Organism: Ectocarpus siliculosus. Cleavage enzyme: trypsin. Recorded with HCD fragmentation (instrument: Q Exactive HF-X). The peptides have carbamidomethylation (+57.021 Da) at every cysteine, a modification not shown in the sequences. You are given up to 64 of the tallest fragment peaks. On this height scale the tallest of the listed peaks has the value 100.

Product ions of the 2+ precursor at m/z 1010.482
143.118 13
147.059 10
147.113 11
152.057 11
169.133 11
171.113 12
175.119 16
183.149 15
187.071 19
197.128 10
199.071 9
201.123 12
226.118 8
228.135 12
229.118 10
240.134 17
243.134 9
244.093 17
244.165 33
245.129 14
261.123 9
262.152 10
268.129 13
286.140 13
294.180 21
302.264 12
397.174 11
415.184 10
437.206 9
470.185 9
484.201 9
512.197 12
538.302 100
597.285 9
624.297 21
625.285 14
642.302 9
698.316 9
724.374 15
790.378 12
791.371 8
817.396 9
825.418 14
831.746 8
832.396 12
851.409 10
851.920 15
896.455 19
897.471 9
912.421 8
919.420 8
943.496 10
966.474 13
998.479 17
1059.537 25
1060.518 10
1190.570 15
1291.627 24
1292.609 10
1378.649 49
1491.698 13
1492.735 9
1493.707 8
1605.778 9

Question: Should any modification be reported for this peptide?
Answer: No, none.

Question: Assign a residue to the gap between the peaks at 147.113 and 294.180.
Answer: The two peaks differ by 147.067; this matches phenylalanine (F), residue mass 147.068.

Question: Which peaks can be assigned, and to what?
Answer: 147.113 y1, 294.180 y2, 538.302 y4, 724.374 y5, 825.418 y6, 896.455 y7, 1059.537 y8, 1190.570 y9, 1291.627 y10, 1378.649 y11, 1605.778 y13, 187.071 b2, 286.140 b3, 415.184 b4, 642.302 b6, 268.129 b3-18, 397.174 b4-18, 512.197 b5-17, 624.297 b6-18, 625.285 b6-17, 201.123 LS internal, 228.135 NL internal, 229.118 VE internal, 244.093 EN internal, 245.129 PF internal

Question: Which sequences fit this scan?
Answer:
1. EGVENLSTMYATWPFFK - very high, 99%

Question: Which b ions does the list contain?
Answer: b2, b3, b4 and b6.

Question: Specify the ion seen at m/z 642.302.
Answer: The ion b6 accounts for m/z 642.302: the first 6 residues (EGVENL), charge 1+.

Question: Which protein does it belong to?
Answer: phosphoenolpyruvate carboxylase (PPC, D8LTN1), residues 810 to 826.